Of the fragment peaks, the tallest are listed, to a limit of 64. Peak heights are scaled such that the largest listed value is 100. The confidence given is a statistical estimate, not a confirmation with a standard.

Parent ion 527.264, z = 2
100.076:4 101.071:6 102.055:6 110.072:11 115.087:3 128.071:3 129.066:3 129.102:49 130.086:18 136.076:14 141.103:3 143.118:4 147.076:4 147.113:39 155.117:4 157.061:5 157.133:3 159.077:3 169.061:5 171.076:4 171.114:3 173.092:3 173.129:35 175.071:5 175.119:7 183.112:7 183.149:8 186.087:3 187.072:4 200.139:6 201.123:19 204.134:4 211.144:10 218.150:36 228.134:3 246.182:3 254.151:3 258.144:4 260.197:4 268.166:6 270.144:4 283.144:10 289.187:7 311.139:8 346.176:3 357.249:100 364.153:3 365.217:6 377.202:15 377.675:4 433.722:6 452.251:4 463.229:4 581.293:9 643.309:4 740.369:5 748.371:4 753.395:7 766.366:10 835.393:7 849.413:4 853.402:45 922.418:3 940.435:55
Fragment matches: 101.071 imm(Q) | 102.055 imm(E) | 129.102 y1-H2O | 130.086 y1-NH3 | 136.076 imm(Y) | 147.076 int SS-CO | 147.113 y1 | 157.061 int SS-H2O | 173.129 a2 | 175.071 int SS | 183.112 b2-H2O | 186.087 int GQ | 200.139 y2-H2O | 201.123 b2 | 218.150 y2 | 270.144 b3-H2O | 289.187 y3 | 346.176 y6-H2O++ | 364.153 int EYA | 452.251 y4 | 581.293 y5 | 766.366 y7 | 835.393 y8-H2O | 853.402 y8 | 922.418 y9-H2O | 940.435 y9
Sequence: ISSGQEYAAK
Estimated confidence: very strong, 99%
Chemical formula: C45H72N12O17; Monoisotopic mass: 1052.5138 Da; Explained intensity: 58%; Bonds covered: 8 of 9; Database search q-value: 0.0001; Source protein: Calcium/calmodulin-dependent protein kinase type II delta 2 chain (camk2d2, Q6DGS3); Location: 33-42; Species: Danio rerio; Observed mass: 1052.513 Da

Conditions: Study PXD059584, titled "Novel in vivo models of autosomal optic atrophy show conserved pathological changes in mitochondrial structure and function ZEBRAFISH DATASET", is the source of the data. Organism of origin: Danio rerio. Sample conditions: material: larval heads. Digestion protease: trypsin. Spectrometer: Q Exactive. Fragment m/z values are singly charged equivalents where a charge could be assigned, and as recorded otherwise.